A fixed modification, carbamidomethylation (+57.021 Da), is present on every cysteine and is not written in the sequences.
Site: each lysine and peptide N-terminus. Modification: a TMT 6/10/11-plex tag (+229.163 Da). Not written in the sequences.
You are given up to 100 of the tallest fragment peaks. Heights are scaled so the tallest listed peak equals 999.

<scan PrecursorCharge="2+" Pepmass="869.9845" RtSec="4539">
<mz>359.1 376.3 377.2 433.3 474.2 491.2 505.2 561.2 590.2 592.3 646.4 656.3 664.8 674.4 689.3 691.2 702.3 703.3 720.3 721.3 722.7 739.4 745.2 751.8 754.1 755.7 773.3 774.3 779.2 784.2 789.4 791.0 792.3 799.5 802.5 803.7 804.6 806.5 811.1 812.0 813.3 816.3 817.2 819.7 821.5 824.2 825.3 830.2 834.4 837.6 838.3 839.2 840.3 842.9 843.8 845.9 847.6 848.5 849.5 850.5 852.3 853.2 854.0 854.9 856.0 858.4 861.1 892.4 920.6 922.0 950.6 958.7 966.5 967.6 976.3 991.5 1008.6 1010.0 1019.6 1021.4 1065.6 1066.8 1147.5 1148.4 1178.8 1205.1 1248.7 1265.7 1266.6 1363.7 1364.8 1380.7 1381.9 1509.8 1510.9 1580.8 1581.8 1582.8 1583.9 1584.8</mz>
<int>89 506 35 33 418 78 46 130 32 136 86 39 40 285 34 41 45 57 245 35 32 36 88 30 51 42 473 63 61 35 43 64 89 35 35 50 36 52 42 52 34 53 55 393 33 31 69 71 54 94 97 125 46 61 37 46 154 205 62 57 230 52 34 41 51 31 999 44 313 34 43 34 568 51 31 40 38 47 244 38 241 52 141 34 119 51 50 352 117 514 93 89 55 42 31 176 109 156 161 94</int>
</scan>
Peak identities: 359.1 b1, 376.3 y1, 377.2 y1 13C, 474.2 b2, 491.2 y2, 561.2 b3, 592.3 y3, 646.4 a4, 656.3 b4-18, 674.4 b4, 703.3 y4-17, 720.3 y4, 721.3 y4 13C, 773.3 b5, 774.3 b5 13C, 802.5 y5-17, 819.7 y5, 861.1 precursor-18(2+), 920.6 b6, 966.5 y6, 967.6 y6 13C, 1019.6 b7, 1065.6 y7, 1147.5 b8, 1148.4 b8 13C, 1178.8 y8, 1265.7 y9, 1266.6 y9 13C, 1363.7 b10, 1364.8 b10 13C, 1380.7 y10, 1381.9 y10 13C
Sequence: EDSLVFVQTDK
Confidence: very strong, 99%
Alternative assignments: n/a
PTMs: only the fixed ones
Precursor error: -0.6 ppm
Share of listed intensity explained: 63%
Precursor neutral mass: 1737.954 Da

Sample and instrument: Species of origin: Homo sapiens. The proteins underwent trypsin digestion. Run on Orbitrap Fusion Lumos, fragmented with CID. Fragment tolerance: 0.5 m/z.